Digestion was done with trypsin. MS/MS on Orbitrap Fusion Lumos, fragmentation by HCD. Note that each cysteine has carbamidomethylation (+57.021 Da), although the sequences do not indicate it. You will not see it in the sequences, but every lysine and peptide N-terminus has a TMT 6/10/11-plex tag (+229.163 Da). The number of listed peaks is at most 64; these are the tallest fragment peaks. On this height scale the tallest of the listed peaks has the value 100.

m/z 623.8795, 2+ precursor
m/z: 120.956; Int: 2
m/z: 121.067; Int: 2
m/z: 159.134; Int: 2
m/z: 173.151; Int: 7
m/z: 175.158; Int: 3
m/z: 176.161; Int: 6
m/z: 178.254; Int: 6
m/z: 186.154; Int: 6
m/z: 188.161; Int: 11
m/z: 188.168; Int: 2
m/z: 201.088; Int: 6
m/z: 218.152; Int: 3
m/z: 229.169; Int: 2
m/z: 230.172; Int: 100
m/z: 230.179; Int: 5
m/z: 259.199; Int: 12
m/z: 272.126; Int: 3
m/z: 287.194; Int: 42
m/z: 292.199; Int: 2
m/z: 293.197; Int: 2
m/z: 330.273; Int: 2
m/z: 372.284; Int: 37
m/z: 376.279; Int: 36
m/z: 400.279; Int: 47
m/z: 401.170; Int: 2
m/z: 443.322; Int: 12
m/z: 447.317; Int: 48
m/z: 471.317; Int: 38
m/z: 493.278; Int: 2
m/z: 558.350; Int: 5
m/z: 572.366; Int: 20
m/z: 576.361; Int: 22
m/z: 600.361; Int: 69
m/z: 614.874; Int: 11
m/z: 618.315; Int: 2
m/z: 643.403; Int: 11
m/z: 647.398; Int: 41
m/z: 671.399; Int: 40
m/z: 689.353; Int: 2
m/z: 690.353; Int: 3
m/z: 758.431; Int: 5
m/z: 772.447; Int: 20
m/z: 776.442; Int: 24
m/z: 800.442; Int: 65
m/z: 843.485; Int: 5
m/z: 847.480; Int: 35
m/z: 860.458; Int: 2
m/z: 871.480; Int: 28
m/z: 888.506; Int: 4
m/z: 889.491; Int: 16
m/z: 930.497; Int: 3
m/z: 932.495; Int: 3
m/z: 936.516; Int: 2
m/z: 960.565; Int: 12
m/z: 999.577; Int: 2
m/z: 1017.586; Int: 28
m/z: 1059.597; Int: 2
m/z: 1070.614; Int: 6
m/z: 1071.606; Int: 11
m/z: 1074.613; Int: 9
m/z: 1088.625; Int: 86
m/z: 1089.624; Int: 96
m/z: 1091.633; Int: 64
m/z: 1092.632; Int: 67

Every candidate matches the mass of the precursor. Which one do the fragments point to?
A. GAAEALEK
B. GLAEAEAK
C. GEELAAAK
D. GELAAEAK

GLAEAEAK (B). Matched b and y ions by option: 4 for A, 14 for B, 6 for C and 10 for D.

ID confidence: 0.99
Peak annotations: y1 at 376.279 | y2 at 447.317 | y3 at 576.361 | y4 at 647.398 | y5 at 776.442 | y6 at 847.480 | y7 at 960.565 | b1 at 287.194 | b2 at 400.279 | b3 at 471.317 | b4 at 600.361 | b5 at 671.399 | b6 at 800.442 | b7 at 871.480 | y3-H2O at 558.350 | y5-H2O at 758.431 | a1 at 259.199 | a2 at 372.284 | a3 at 443.322 | a4 at 572.366 | a5 at 643.403 | a6 at 772.447 | a7 at 843.485 | precursor-H2O(2+) at 614.874 | internal AE at 201.088 | internal AEA at 272.126 | internal AEAE at 401.170 | cleaved tag at 230.172